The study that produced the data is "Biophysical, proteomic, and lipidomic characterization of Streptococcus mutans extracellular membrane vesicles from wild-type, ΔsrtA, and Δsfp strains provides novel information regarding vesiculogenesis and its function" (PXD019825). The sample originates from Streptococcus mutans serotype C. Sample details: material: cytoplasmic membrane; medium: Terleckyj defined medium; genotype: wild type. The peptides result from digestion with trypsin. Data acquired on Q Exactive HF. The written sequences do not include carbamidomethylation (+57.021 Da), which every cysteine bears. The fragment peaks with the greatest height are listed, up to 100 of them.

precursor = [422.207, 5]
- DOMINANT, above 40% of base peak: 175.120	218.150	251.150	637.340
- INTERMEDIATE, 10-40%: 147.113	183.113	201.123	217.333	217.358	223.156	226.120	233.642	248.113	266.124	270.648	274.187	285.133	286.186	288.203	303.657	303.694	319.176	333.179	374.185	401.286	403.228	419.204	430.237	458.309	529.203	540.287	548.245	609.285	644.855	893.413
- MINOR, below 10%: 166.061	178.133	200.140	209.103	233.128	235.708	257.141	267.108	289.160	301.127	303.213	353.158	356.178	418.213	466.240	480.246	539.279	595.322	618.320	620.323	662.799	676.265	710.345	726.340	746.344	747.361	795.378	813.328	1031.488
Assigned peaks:
| m/z | ion |
|---|---|
| 147.113 | y1 +K |
| 218.150 | y2 +A |
| 333.179 | y3 +D |
| 480.246 | y4 +F |
| 609.285 | y5 +E |
| 746.344 | y6 +H |
| 893.413 | y7 +F |
| 539.279 | b10^2+ |
| 200.140 | y2-18 |
| 201.123 | y2-17 |
| 266.124 | int GAH |
| 353.158 | int SGAH |
| 529.203 | int HEFD |
Proposed sequence: TSGAHLPYHIHFHEFDAK (good)
Elemental formula: C98H135N27O26
Monoisotopic mass: 2106.0072 Da
Explained intensity: 24%
Backbone bonds with an ion: 8 of 17
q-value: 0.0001
Protein: Ribonuclease Z (rnz, Q8DT90)
Position in protein: 108-125
Protein's organism: Streptococcus mutans
Observed mass: 2105.999 Da